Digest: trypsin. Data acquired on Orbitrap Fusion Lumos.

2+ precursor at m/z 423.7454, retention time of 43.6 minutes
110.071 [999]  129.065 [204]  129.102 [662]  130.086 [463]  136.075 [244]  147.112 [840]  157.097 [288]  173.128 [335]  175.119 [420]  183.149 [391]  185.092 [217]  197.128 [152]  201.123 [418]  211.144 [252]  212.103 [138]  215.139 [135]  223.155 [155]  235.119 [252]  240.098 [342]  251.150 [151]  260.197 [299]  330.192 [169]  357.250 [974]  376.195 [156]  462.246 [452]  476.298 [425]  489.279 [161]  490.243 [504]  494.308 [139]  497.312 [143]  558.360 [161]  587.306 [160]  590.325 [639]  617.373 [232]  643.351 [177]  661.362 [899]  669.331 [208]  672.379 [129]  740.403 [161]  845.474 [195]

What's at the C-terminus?
Lysine, written K.

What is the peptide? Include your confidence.
[Gln->pyro-Glu]-QQIHPLK (confidence 0.99)

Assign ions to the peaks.
m/z 147.112: y1
m/z 260.197: y2
m/z 357.250: y3
m/z 494.308: y4
m/z 240.098: b2
m/z 490.243: b4
m/z 129.102: y1-H2O
m/z 130.086: y1-NH3
m/z 476.298: y4-H2O
m/z 212.103: a2
m/z 462.246: a4
m/z 110.071: Imm-H

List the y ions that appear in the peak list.
y1, y2, y3 and y4.